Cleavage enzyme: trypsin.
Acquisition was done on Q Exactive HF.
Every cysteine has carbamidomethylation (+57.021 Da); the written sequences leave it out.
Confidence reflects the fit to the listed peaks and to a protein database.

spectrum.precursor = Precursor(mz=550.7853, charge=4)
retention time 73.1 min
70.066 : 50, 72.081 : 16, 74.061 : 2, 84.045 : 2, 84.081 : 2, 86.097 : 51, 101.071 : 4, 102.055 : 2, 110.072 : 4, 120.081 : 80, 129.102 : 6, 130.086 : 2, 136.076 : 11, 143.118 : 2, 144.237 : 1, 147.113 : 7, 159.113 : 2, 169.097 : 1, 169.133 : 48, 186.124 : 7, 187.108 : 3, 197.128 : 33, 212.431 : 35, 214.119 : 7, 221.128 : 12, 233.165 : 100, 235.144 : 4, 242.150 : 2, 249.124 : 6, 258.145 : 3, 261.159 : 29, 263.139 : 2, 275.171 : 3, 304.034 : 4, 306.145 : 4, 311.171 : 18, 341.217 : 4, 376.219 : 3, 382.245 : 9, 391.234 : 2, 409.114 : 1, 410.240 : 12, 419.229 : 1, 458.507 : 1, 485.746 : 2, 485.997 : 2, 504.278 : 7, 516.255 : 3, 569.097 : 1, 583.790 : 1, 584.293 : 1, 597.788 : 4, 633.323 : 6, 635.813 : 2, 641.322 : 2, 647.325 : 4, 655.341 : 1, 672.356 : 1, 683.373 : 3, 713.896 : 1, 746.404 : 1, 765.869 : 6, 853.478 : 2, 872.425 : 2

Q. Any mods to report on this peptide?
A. No.

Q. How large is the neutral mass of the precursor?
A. 2199.112 Da, the result of (m/z minus 1.00728) times 4.

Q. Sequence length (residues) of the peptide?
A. It has 19 residues.

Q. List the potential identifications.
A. FLPVNVPYHSHYLEGATQK
Confidence: 99%

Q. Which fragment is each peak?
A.
- y1, 147.11
- y1++, 74.06
- y2, 275.17
- y3, 376.22
- y5, 504.28
- y6, 633.32
- y7, 746.40
- y11++, 635.81
- y13++, 765.87
- y15++, 872.43
- y17+++, 647.33
- y17++++, 485.75
- b2, 261.16
- y1-H2O, 129.10
- y1-NH3, 130.09
- y2-NH3, 258.15
- a2, 233.17
- internal-PV-CO, 169.13
- internal-VN-CO, 186.12
- internal-PV, 197.13
- internal-VN, 214.12
- internal-PVN, 311.17
- internal-PVNV, 410.24
- imm P, 70.07
- imm V, 72.08
- imm E-H2O, 84.05
- imm K-NH3, 84.08
- imm L/I, 86.10
- imm Q, 101.07
- imm E, 102.06
- imm H, 110.07
- imm F, 120.08
- imm Y, 136.08
- y17++++ isotope, 486.00